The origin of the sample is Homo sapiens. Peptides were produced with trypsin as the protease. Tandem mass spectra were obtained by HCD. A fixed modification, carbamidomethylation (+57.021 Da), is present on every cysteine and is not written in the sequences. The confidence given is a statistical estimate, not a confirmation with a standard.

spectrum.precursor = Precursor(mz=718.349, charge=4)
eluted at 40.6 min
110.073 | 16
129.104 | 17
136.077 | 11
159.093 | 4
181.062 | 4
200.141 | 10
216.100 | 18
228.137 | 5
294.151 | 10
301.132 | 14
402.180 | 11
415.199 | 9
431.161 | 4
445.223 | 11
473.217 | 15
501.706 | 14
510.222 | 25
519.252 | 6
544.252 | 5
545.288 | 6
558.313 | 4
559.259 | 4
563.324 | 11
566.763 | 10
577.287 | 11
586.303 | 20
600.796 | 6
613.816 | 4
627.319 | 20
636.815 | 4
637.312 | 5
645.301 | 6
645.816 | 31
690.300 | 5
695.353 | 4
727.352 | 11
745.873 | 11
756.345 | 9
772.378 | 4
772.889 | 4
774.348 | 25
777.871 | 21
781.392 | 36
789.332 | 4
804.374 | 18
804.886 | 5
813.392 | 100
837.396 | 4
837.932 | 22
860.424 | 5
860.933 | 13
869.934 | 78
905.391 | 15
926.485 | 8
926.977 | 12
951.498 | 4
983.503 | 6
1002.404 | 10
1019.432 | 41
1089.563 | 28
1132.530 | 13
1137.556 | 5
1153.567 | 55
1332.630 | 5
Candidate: SQKWDEMNILATYHPADKDYGLM(+15.99)K
Assignment confidence: very high, 99%
Mods: oxidation on M23; Formula: C127H192N32O40S2; Bond coverage: 13 of 23; Protein: Protein phosphatase inhibitor 2 (PPP1R2, P41236); Species: Homo sapiens; Order not shown by the fragments: S1-Q2, K3-D5, P15-D19, Y20-L22, M23-K24
Ions assigned:
- 294.151: y2
- 627.319: y5
- 1153.567: y10
- 577.287: y10^2
- 645.816: y11^2
- 727.352: y12^2
- 777.871: y13^2
- 813.392: y14^2
- 869.934: y15^2
- 926.485: y16^2
- 983.503: y17^2
- 216.100: b2
- 645.301: b5
- 774.348: b6
- 905.391: b7
- 1019.432: b8
- 510.222: b8^2
- 1132.530: b9
- 566.763: b9^2
- 129.104: y1-H2O
- 563.324: y5-CH4SO
- 1089.563: y10-CH4SO
- 545.288: y10-CH4SO^2
- 613.816: y11-CH4SO^2
- 636.815: y11-H2O^2
- 695.353: y12-CH4SO^2
- 745.873: y13-CH4SO^2
- 781.392: y14-CH4SO^2
- 804.886: y14-NH3^2
- 837.932: y15-CH4SO^2
- 860.933: y15-H2O^2
- 951.498: y17-CH4SO^2
- 756.345: b6-H2O
- 1002.404: b8-NH3
- 501.706: b8-NH3^2
- 200.141: int. NI-CO
- 228.137: int. NI
- 301.132: int. YH
- 402.180: int. TYH
- 431.161: int. WDE
- 473.217: int. ATYH
- 559.259: int. KWDE
- 110.073: Imm-H
- 136.077: Imm-Y
- 159.093: Imm-W
- 637.312: y11-H2O^2 isotope